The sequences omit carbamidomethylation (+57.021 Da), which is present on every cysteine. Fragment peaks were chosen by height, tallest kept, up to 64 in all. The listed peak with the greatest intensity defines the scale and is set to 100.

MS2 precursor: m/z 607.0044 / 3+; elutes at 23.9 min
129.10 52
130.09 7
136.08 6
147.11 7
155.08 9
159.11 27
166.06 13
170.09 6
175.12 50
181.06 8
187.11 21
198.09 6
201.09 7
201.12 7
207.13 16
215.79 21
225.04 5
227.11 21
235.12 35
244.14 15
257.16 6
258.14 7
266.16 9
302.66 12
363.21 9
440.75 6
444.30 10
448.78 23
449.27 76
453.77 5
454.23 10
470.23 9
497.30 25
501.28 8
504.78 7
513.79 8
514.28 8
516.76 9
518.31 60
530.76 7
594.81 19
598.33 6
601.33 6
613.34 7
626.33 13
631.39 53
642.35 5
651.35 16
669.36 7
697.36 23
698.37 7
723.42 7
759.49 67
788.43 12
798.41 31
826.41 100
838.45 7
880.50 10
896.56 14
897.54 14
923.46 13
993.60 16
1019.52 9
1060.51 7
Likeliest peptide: SRPEGVAEPHKLPFVR
How sure: 99%
Modifications: none
Elemental formula: C82H131N25O22
Theoretical neutral mass: 1817.9901 Da
Precursor error: +0.7 ppm
Matched intensity: 63%
Protein match: NADP dependent malic enzyme (EmuJ_000695200, A0A068Y3R1)
Protein's organism: Echinococcus multilocularis
Identified fragments: y1 at 175.12 | internal-AE at 201.09 | internal-PH-CO at 207.13 | b2-NH3 at 227.11 | internal-PH at 235.12 | b2 at 244.14 | y2-NH3 at 257.16 | internal-HK at 266.16 | internal-PHK at 363.21 | y7++ at 448.78 | internal-PEGVA at 454.23 | b4 at 470.23 | y8++ at 497.30 | y4-NH3 at 501.28 | y4 at 518.31 | b10++ at 530.76 | b11++ at 594.81 | a6 at 598.33 | precursor-NH3+++ at 601.33 | b6 at 626.33 | y5 at 631.39 | b12-H2O++ at 642.35 | b12++ at 651.35 | a7 at 669.36 | b7 at 697.36 | y6 at 759.49 | y14++ at 788.43 | a8 at 798.41 | b8 at 826.41 | b9 at 923.46 | y8 at 993.60 | b10 at 1060.51

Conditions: The sample analysed here came from Echinococcus multilocularis. The proteins had been digested by trypsin. Fragmentation used: HCD.